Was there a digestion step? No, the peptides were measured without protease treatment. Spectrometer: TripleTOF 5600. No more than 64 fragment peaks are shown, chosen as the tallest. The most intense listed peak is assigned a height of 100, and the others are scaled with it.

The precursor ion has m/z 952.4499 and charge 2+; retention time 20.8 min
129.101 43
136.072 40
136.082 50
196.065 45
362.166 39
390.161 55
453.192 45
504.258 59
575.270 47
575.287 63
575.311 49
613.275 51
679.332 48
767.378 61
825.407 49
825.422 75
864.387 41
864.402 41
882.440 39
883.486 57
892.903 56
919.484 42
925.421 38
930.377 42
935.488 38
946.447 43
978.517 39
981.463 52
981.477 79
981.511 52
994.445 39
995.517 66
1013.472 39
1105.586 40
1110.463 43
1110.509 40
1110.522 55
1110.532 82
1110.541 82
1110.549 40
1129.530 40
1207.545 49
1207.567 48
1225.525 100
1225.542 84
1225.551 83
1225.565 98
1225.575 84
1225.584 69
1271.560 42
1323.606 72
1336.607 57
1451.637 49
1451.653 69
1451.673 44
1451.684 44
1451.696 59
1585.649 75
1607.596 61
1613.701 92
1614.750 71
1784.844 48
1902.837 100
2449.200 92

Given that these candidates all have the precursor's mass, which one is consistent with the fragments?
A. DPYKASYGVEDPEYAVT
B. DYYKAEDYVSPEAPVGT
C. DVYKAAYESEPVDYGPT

Choice A (DPYKASYGVEDPEYAVT).

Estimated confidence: 99%
Ion assignments: y6 679.332, b4 504.258, b5 575.287, b7 825.407, b9 981.463, b10 1110.509, b11 1225.542, b11²⁺ 613.275, b13 1451.637, b14 1614.750, b16 1784.844, b16²⁺ 892.903, b8-H2O 864.387, b11-H2O 1207.545, internal PEY 390.161